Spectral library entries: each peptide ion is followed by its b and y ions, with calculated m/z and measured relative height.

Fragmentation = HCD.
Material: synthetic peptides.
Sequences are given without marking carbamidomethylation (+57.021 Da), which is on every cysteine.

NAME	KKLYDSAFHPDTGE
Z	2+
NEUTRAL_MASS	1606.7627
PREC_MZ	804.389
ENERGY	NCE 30
[148.060, 11] y1
[257.197, 24] b2
[306.130, 16] y3
[370.281, 21] b3
[421.157, 6] y4
[518.209, 100] y5
[533.345, 12] b4
[648.372, 14] b5
[651.828, 28] b11^2
[655.268, 25] y6
[702.351, 11] b12^2
[730.862, 24] b13^2
[740.341, 34] y13^2
[802.337, 6] y7
[953.509, 15] b8
[960.406, 21] y9
[1075.433, 19] y10
[1090.568, 58] b9
[1238.496, 20] y11
[1351.580, 31] y12

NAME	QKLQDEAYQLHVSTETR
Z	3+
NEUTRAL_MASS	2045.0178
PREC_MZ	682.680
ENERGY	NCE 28
[175.119, 4] y1
[276.167, 44] y2
[370.245, 16] b3
[415.212, 20] y7^2
[471.754, 8] y8^2
[506.257, 4] y4
[593.289, 56] y5
[617.315, 12] y10^2
[652.833, 24] y11^2
[692.357, 64] y6
[717.355, 28] y12^2
[774.868, 48] y13^2
[829.416, 48] y7
[838.897, 52] y14^2
[885.936, 4] b15^2
[895.439, 100] y15^2
[942.500, 16] y8
[1070.559, 12] y9

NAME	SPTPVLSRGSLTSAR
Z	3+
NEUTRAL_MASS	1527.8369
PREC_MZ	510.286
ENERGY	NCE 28
[185.092, 9] b2
[286.140, 4] b3
[467.757, 4] y9^2
[524.299, 11] y10^2
[573.833, 12] y11^2
[622.359, 100] y12^2
[672.883, 29] y13^2
[677.870, 2] b14^2
[721.410, 3] y14^2

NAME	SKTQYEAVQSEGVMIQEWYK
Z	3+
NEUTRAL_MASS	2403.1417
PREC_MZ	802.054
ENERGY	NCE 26
[147.113, 15] y1
[216.134, 15] b2
[310.176, 19] y2
[454.230, 4] b8^2
[496.255, 15] y3
[499.244, 4] y7^2
[518.259, 8] b9^2
[561.775, 4] b10^2
[625.298, 31] y4
[626.296, 15] b11^2
[654.807, 19] b12^2
[685.326, 12] y11^2
[704.341, 15] b13^2
[737.346, 15] b6
[749.356, 12] y12^2
[753.357, 58] y5
[769.861, 12] b14^2
[808.384, 31] b7
[826.403, 4] b15^2
[866.441, 69] y6
[890.433, 4] b16^2
[907.452, 38] b8
[997.481, 100] y7
[1035.510, 19] b9
[1122.543, 4] b10
[1153.571, 50] y9
[1251.585, 8] b11
[1282.614, 8] y10
[1308.607, 19] b12
[1369.646, 23] y11

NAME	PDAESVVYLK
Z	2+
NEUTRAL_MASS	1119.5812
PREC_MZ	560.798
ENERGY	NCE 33
[147.113, 50] y1
[213.087, 100] b2
[260.197, 35] y2
[284.124, 46] b3
[413.167, 35] b4
[423.260, 55] y3
[500.199, 10] b5
[522.329, 26] y4
[599.267, 18] b6
[621.397, 11] y5
[698.336, 24] b7
[708.429, 43] y6
[837.472, 26] y7
[861.399, 7] b8
[908.509, 64] y8
[1023.536, 84] y9

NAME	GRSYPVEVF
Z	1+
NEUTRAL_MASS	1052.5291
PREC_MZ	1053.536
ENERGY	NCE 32
[166.086, 4] y1
[214.130, 20] b2
[301.162, 21] b3
[464.225, 26] b4
[590.318, 48] y5
[660.346, 10] b6
[753.382, 5] y6
[789.389, 100] b7
[888.457, 27] b8

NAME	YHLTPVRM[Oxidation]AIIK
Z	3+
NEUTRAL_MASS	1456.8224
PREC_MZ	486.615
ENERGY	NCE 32
[147.113, 41] y1
[187.144, 9] y3^2
[260.197, 15] y2
[301.130, 100] b2
[414.214, 21] b3
[472.292, 22] y8^2
[507.763, 6] b8^2
[515.261, 7] b4
[522.815, 19] y9^2
[543.282, 28] b9^2
[579.357, 50] y10^2
[599.824, 11] b10^2
[647.887, 9] y11^2
[943.576, 9] y8
[1044.623, 1] y9
[1085.556, 3] b9
[1198.640, 4] b10

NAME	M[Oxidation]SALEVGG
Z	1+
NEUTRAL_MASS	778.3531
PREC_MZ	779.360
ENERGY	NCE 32
[133.061, 4] y2
[232.129, 7] y3
[235.075, 100] b2
[306.112, 96] b3
[361.172, 4] y4
[419.196, 41] b4
[548.238, 48] b5
[647.307, 7] b6

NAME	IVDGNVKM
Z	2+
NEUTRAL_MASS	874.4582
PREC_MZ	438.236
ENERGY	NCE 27
[150.058, 3] y1
[213.160, 23] b2
[278.153, 18] y2
[328.187, 2] b3
[377.222, 3] y3
[499.251, 1] b5
[548.286, 13] y5
[598.320, 1] b6
[663.313, 100] y6
[762.381, 43] y7

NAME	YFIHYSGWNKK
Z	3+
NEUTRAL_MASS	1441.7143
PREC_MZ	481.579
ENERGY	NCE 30
[147.113, 19] y1
[275.208, 7] y2
[311.139, 17] b2
[316.679, 4] y5^2
[389.251, 9] y3
[441.727, 9] y7^2
[510.257, 91] y8^2
[561.282, 11] b4
[566.799, 83] y9^2
[575.330, 6] y4
[632.352, 22] y5
[640.333, 100] y10^2
[719.383, 26] y6
[882.447, 52] y7
[1019.506, 13] y8

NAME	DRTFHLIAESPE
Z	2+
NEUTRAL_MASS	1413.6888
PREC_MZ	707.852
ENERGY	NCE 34
[148.060, 3] y1
[245.113, 100] y2
[332.145, 19] y3
[385.701, 32] b6^2
[442.243, 13] b7^2
[477.761, 12] b8^2
[520.251, 3] b4
[542.283, 8] b9^2
[585.799, 4] b10^2
[657.310, 12] b5
[770.394, 9] b6
[883.478, 7] b7
[954.516, 3] b8
[1083.558, 7] b9
[1170.590, 4] b10

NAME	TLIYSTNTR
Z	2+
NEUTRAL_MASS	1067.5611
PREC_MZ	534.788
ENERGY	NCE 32
[175.119, 4] y1
[215.139, 68] b2
[276.167, 1] y2
[328.223, 8] b3
[390.210, 2] y3
[491.257, 8] y4
[578.289, 49] y5
[741.353, 100] y6
[854.437, 71] y7
[967.521, 1] y8

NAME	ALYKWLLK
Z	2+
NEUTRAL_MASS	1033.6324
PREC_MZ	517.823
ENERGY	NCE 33
[147.113, 57] y1
[185.128, 35] b2
[260.197, 30] y2
[344.231, 3] y5^2
[348.192, 6] b3
[373.281, 18] y3
[388.229, 3] b6^2
[425.763, 48] y6^2
[476.287, 8] b4
[482.305, 33] y7^2
[559.360, 50] y4
[662.366, 15] b5
[687.455, 52] y5
[775.450, 27] b6
[850.519, 100] y6
[888.534, 9] b7
[963.603, 6] y7